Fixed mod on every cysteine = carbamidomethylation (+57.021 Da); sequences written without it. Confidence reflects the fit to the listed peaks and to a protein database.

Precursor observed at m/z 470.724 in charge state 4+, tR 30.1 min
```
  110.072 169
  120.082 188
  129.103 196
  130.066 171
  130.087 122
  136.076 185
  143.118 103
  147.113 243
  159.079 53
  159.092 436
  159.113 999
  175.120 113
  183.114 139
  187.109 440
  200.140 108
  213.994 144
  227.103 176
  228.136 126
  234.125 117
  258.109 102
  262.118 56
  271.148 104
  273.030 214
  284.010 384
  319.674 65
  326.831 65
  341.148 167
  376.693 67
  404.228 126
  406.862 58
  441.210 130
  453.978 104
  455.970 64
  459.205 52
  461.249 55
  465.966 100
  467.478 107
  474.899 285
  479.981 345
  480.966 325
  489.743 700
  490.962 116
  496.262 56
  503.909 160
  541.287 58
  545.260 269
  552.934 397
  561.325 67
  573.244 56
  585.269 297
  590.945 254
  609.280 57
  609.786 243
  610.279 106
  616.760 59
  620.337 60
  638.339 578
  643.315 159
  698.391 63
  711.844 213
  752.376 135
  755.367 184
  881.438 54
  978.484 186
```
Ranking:
- SVASGGWQEPENPHTQR, 0.99
PTMs: none | Protein match: Dynactin subunit 4 (DCTN4, Q9UJW0) | Position in protein: 127-143 | Residues whose order the peaks leave open: S1-V2, A3-E9, P10-E11, T15-Q16
Marked peaks:
* 175.120 = y1
* 404.228 = y3
* 541.287 = y4
* 271.148 = y4^2
* 638.339 = y5
* 319.674 = y5^2
* 752.376 = y6
* 376.693 = y6^2
* 978.484 = y8
* 489.743 = y8^2
* 326.831 = y8^3
* 187.109 = b2
* 620.337 = y5-18
* 545.260 = y9-18^2
* 609.786 = y10-17^2
* 159.113 = a2
* 227.103 = int. EP
* 258.109 = int. QE
* 341.148 = int. PEN
* 110.072 = Imm-H
* 159.092 = Imm-W

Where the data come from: Biological source: Homo sapiens. enzyme=trypsin. For these spectra the fragmentation method was HCD.